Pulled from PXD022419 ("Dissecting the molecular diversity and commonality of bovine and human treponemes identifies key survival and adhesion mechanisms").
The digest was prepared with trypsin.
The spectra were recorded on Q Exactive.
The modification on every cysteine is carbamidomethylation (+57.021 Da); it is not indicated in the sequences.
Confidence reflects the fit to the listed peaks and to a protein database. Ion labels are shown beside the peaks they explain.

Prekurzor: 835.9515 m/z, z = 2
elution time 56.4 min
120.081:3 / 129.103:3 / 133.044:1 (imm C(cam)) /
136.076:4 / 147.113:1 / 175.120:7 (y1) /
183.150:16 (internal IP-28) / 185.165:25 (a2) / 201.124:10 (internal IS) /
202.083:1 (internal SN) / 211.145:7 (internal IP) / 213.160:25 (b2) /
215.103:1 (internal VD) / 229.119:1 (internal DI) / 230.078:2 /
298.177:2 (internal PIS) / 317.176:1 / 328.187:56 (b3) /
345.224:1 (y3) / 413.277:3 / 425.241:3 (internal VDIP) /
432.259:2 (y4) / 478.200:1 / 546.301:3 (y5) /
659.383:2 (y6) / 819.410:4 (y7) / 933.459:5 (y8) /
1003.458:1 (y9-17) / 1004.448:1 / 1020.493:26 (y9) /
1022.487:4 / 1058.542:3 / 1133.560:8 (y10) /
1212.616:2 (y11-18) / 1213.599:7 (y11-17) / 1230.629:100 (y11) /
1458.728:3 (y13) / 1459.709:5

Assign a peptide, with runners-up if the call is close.
IVDIPISNCINSGLR
Match confidence: almost certain, 99%

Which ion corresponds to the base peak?
Peak at m/z 1230.629, assigned y11: the last 11 residues (PISNCINSGLR), charge 1+.

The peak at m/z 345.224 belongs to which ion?
The peak at m/z 345.224 comes from y3, that is, the last 3 residues (GLR), charge 1+.

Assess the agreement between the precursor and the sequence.
The m/z should be 835.9483 in theory, so the error is +3.8 ppm.